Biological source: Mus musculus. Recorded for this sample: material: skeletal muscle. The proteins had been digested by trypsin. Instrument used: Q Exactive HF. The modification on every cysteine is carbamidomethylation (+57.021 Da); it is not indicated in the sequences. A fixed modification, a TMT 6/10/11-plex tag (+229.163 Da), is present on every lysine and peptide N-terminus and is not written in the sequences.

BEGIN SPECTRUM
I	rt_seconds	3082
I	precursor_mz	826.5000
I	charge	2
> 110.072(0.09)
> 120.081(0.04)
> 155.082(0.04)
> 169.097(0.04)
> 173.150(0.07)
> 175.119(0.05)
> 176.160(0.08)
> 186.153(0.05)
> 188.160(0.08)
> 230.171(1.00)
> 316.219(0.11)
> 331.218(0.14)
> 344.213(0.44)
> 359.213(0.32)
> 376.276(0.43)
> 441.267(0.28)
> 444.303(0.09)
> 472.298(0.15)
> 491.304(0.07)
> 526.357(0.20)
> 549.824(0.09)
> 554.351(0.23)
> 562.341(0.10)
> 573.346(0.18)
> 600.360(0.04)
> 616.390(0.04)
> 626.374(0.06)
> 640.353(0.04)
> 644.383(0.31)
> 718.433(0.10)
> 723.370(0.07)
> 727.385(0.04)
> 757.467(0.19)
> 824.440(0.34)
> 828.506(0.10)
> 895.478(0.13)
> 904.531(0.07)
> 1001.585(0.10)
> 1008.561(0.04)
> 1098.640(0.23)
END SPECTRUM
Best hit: NPLPPSVGVADK
Confidence: 99%
Modifications: only the fixed ones
Formula: C69[13C]8H128N16[15N]2O21
Theoretical neutral mass: 1650.9711 Da
Explained intensity: 60%
Bonds covered: 9 of 11
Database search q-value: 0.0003
Source protein: SERPINE1 mRNA-binding protein 1 (Serbp1, Q9CY58)
Residues: 80-91
Species: Mus musculus
Measured neutral mass: 1650.985 Da
Order taken from the database: S6-V7, G8-V9
Peak annotations: 230.171 intact tag, 316.219 a(1), 344.213 b(1), 376.276 y(1), 441.267 b(2), 491.304 y(2), 526.357 a(3), 549.824 y(9)(2+), 554.351 b(3), 562.341 y(3), 644.383 y(4)-NH3, 718.433 y(5), 904.531 y(7), 1001.585 y(8), 1098.640 y(9)